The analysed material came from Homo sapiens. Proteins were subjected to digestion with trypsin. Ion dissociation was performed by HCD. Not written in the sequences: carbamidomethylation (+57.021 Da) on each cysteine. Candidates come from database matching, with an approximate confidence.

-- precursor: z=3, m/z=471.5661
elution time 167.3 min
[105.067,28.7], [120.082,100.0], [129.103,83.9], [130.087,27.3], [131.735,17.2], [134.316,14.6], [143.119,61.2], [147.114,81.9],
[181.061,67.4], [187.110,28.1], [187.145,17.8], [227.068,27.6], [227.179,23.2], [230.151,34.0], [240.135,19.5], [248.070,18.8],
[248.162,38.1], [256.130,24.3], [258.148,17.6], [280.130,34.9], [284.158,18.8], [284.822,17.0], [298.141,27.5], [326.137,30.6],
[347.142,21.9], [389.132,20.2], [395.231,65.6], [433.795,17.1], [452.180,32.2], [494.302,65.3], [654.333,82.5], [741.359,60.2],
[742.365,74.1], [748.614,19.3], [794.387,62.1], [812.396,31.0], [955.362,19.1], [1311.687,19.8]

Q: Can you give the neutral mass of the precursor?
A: The calculation (m/z − 1.00728) × 3 returns 1411.676 Da.

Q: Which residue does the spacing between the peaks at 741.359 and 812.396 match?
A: A gap of 71.037 fits alanine (A), residue mass 71.037.

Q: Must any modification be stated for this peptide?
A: No modification to report.

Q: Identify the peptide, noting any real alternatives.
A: EDVSGIASCVFTK
Confidence in the match: 99%
Other candidates: nothing close

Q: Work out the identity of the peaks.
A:
ion	m/z
y1+	147.114
y2+	248.162
y3+	395.231
y4+	494.302
y5+	654.333
y6+	741.359
y7+	812.396
y1-H2O+	129.103
y1-NH3+	130.087
y2-H2O+	230.151
y7-H2O+	794.387
b2-H2O+	227.068
b3-H2O+	326.137
VS internal	187.110
SGI-H2O internal	240.135
SC internal	248.070
SGI internal	258.148
SCV internal	347.142
imm F	120.082

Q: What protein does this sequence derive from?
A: LLGL scribble cell polarity complex component 2 (LLGL2, Q6P1M3), residues 893 to 905.